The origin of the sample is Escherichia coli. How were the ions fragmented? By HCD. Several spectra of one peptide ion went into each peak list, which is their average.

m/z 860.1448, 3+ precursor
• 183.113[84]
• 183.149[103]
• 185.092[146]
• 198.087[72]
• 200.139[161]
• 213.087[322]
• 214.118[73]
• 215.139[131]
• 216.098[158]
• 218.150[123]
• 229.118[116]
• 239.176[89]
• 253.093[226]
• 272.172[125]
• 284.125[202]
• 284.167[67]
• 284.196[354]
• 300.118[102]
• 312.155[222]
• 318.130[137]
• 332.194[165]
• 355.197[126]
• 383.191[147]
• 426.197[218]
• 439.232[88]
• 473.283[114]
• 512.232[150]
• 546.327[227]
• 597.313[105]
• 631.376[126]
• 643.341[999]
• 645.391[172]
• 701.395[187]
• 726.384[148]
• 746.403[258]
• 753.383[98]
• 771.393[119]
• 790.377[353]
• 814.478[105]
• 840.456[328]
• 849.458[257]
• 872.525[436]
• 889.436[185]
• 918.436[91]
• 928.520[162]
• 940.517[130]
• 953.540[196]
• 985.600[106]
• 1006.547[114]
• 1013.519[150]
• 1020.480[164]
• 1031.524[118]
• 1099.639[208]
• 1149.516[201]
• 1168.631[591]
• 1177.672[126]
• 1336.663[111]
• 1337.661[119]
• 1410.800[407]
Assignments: y2 +AK (218.150) | y3 +N (332.194) | y5 +TL (546.327) | y6 +V (645.391) | y8 +NL (872.525) | y9 +I (985.600) | y10 +N (1099.639) | y13 +PDV (1410.800) | b2 +LD (229.118) | b7 (840.456) | b8 +I (953.540) | b10 +SQ (1168.631) | y2-H2O (200.139) | int(PDV) (312.155) | int(PDVN) (426.197)
Candidate sequences:
  LDVRVEQISQPDVNINLVTLNAK [very strong, 99%]
PTMs: none
Theoretical neutral mass: 2577.4126 Da
Explained intensity: 33%
Cleavages seen: 11 of 22
Organism: Escherichia coli
Order not shown by the fragments: L1-D2, V3-Q7, S9-Q10, P11-V13, N16-L17, T19-L20, A22-K23